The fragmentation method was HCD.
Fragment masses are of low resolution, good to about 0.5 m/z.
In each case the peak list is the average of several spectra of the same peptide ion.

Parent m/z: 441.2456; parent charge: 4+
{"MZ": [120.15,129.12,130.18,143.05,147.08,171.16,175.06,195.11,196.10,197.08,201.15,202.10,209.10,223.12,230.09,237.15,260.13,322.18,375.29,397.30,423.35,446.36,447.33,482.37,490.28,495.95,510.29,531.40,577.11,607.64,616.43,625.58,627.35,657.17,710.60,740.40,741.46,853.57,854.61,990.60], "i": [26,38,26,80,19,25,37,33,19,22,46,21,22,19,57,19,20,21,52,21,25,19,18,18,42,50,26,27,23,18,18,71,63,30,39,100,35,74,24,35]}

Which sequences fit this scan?
TQIGISTAHLLHDSLR (0.99)

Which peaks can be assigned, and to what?
m/z 740.40: y6
m/z 853.57: y7
m/z 625.58: y11++
m/z 627.35: y5
m/z 230.09: b2
m/z 375.29: y3
m/z 495.95: y8++
m/z 490.28: y4
m/z 710.60: y13++
m/z 175.06: y1
m/z 741.46: y6 isotope
m/z 990.60: y8
m/z 531.40: y9++
m/z 854.61: y7 isotope
m/z 446.36: b9-H2O++
m/z 616.43: y11-H2O++

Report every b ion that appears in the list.
b2.

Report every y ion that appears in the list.
y1, y3, y4, y5, y6, y7, y8, y9, y11 and y13.

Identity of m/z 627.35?
m/z: 627.35 | Ion: y5 | Description: the last 5 residues (HDSLR), charge 1+